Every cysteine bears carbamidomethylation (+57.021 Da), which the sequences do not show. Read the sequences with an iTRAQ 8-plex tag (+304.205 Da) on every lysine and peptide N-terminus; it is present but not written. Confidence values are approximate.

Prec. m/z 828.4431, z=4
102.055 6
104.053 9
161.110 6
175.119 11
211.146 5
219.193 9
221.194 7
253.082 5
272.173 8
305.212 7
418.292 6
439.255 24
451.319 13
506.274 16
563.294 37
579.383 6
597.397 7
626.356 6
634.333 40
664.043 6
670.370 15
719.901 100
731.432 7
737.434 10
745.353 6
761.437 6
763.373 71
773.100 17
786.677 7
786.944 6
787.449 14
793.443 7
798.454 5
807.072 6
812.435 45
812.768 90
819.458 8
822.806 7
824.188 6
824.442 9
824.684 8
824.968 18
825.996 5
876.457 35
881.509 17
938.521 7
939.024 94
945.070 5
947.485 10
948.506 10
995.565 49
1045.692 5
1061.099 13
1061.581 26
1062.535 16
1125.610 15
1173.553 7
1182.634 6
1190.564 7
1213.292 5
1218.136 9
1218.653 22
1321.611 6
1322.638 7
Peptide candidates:
  ATEGKDEVPILDLMENAIEAGPAYR (confidence 99%)
Elemental formula: C131[13C]14H236N36[15N]2O47S
Calculated mass: 3309.7376 Da
Mass error: +1.7 ppm
Matched intensity: 60%
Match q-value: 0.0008
Neutral mass: 3309.743 Da
Assigned peaks:
102.055  Imm-E
104.053  Imm-M
175.119  y1+
211.146  int PI
305.212  cleaved tag
439.255  int EVPI
506.274  y4+
563.294  y5+
634.333  y6+
670.370  b7++
719.901  b8++
745.353  y7-H2O+
763.373  y7+
824.188  precursor-NH3++++
824.442  precursor-NH3++++ M+1
824.968  b10++
876.457  y8+
881.509  b11++
939.024  b12++
947.485  y9+
995.565  b13++
1061.099  b14++
1125.610  b15++
1173.553  y11-NH3+
1182.634  b16++
1190.564  y11+
1218.136  b17++
1321.611  y12+

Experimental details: Taxon: Phaeodactylum tricornutum. Sample conditions: material: cells. Proteolysis: trypsin. The instrument was LTQ Orbitrap Velos.